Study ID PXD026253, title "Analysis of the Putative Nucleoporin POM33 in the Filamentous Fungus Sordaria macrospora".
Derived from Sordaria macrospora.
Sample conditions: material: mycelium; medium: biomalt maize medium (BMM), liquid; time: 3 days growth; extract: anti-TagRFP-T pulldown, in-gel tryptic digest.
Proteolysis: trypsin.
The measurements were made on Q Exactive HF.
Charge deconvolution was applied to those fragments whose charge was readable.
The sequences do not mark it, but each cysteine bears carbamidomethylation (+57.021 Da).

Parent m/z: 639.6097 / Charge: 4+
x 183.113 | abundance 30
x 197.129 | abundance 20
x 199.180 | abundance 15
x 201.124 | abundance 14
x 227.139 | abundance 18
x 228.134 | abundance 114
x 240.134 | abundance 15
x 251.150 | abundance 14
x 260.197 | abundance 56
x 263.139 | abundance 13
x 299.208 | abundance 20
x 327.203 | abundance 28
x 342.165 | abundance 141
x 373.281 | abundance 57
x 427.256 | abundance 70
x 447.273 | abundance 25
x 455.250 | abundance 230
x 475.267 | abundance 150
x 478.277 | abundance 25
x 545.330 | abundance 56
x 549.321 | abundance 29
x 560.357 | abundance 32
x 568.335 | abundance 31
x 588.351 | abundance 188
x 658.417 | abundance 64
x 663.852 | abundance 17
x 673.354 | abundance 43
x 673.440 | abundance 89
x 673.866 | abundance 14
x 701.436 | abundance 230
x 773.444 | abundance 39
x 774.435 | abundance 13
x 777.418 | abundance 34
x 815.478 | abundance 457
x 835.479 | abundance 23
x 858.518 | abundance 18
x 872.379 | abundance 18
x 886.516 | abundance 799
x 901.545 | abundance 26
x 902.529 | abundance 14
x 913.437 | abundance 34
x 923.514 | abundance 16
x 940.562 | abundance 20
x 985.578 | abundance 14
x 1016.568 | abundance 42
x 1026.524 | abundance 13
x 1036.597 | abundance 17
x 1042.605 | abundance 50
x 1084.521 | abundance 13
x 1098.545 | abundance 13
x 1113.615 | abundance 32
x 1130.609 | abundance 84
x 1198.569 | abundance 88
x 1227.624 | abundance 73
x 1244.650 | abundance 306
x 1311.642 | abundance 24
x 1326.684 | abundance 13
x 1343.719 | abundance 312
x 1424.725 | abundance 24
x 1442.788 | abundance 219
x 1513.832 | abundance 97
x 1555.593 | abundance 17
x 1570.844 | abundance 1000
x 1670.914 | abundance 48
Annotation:
| m/z | ion |
|---|---|
| 260.197 | y2 |
| 373.281 | y3 |
| 545.330 | y5 |
| 658.417 | y6 |
| 773.444 | y7 |
| 901.545 | y8 |
| 1016.568 | y9 |
| 1130.609 | y10 |
| 1244.650 | y11 |
| 1343.719 | y12 |
| 1442.788 | y13 |
| 1513.832 | y14 |
| 1570.844 | y15 |
| 475.267 | b4 |
| 588.351 | b5 |
| 701.436 | b6 |
| 815.478 | b7 |
| 886.516 | b8 |
| 985.578 | b9 |
| 1042.605 | b10 |
| 1227.624 | y11-17 |
| 1326.684 | y12-17 |
| 663.852 | y12-17^2+ |
| 777.418 | y15-17^2+ |
| 197.129 | a2 |
| 447.273 | a4 |
| 560.357 | a5 |
| 673.440 | a6 |
| 858.518 | a8 |
| 228.134 | IN internal |
| 251.150 | IH internal |
| 327.203 | VGAV internal |
| 478.277 | HLIN internal |
Sequence: [Gln->pyro-Glu]-QIIHLINAVGAVVNNDKDIGDLLK, probability 99%
Elemental formula: C114H191N31O35
Calculated monoisotopic mass: 2554.4119 Da
Error: -0.9 ppm
Intensity explained: 81%
Bonds covered: 18 of 23
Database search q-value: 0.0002
Species: Sordaria macrospora
Neutral mass: 2554.410 Da
Residues whose order the peaks leave open: Q1-H4, G20-D21, L23-K24